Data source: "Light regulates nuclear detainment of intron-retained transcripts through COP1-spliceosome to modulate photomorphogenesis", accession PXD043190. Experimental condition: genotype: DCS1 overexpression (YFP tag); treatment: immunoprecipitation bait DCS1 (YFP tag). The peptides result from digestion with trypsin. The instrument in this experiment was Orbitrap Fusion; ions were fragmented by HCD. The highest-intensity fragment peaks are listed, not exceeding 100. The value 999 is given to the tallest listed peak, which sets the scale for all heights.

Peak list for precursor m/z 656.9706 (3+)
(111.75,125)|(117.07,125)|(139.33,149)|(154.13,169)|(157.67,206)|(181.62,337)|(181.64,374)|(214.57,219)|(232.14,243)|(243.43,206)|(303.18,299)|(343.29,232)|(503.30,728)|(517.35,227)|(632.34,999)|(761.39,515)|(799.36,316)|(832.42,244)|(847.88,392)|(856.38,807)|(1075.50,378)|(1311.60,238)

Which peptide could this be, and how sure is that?
GSLNNGDHVENAEESLAGR
Confidence: 99%

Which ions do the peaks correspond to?
632.34 [y_6]; 856.38 [y_16^2]; 503.30 [y_5]; 761.39 [y_7]; 847.88 [y_16-NH3^2]; 1075.50 [y_10]; 799.36 [y_15^2]; 303.18 [y_3]; 832.42 [y_8]; 232.14 [y_2]; 117.07 [a_2]

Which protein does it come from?
Lysine--tRNA ligase, cytoplasmic (At3g11710, Q9ZPI1), residues 127 to 145 (not unique: other genes encoding it, 1).

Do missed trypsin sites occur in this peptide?
Missed cleavages: none.

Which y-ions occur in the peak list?
y2, y3, y5, y6, y7, y8, y10, y15 and y16.

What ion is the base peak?
At m/z 632.34: y_6, corresponding to the last 6 residues (ESLAGR), charge 1+.